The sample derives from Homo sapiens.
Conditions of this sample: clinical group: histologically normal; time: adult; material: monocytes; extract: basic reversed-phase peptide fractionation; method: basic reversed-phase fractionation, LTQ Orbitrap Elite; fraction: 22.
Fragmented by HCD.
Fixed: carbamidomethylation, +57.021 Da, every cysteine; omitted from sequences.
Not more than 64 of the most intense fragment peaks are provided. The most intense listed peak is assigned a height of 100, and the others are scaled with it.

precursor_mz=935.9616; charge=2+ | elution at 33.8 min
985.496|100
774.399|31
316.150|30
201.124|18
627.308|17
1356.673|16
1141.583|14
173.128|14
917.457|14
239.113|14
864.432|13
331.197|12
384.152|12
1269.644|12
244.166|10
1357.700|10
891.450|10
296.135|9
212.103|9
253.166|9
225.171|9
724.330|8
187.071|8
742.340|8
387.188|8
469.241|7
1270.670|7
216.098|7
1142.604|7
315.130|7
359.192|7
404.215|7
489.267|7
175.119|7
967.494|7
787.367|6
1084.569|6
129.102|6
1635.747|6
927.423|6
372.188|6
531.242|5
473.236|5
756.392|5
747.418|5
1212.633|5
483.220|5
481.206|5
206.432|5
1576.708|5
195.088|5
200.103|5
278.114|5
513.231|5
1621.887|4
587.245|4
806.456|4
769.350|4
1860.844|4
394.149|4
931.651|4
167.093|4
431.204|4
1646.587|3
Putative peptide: SIDAQSGAGVPNPSTSASPK [firm]
Matched intensity: 58%
Bond coverage: 13 of 19
Taxon: Homo sapiens
Explained peaks: y1-H2O (129.102), a2 (173.128), int(DA) (187.071), int(AQ) (200.103), b2 (201.124), int(PN) (212.103), int(QS) (216.098), y2 (244.166), int(DAQ) (315.130), b3 (316.150), y3 (331.197), a4 (359.192), b4 (387.188), y5 (489.267), int(PSTSAS) (531.242), y8-H2O (756.392), b9-H2O (769.350), y8 (774.399), b9 (787.367), y10-H2O (967.494), y10 (985.496), y11 (1084.569), y12 (1141.583), y13 (1212.633), y14 (1269.644), y15 (1356.673)